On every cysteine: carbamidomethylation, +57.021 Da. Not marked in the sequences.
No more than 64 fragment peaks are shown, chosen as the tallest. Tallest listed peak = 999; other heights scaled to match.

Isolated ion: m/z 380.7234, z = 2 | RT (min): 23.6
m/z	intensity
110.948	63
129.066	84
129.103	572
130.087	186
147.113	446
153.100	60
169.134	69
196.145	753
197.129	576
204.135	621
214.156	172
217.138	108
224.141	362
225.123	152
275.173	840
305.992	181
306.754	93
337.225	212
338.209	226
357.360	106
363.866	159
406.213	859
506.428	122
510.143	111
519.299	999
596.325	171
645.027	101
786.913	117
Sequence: QIIMAGK
Confidence in the match: firm
Alternatives: none in contention
Calculated monoisotopic mass: 759.4313 Da; Precursor error: +1.2 ppm; Matched intensity: 69%; Bond coverage: 5 of 6; Source protein: Gamma-tubulin complex component 5 (TUBGCP5, Q96RT8); Location: 558-564; Species: Homo sapiens; Observed mass: 759.432 Da; Order not fixed by the main ion series: Q1-I2
Matched peaks:
110.948	63	unassigned
129.066	84	internal AG
129.103	572	y1-H2O
130.087	186	y1-NH3
147.113	446	y1
153.100	60	unassigned
169.134	69	unassigned
196.145	753	unassigned
197.129	576	unassigned
204.135	621	y2
214.156	172	a2
217.138	108	unassigned
224.141	362	b2-H2O
225.123	152	b2-NH3
275.173	840	y3
305.992	181	unassigned
306.754	93	unassigned
337.225	212	b3-H2O
338.209	226	b3-NH3
357.360	106	unassigned
363.866	159	unassigned
406.213	859	y4
506.428	122	unassigned
510.143	111	unassigned
519.299	999	y5
596.325	171	b6-H2O
645.027	101	unassigned
786.913	117	unassigned

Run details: Sample: Homo sapiens. Proteins were digested with trypsin. Method used for fragmentation: HCD.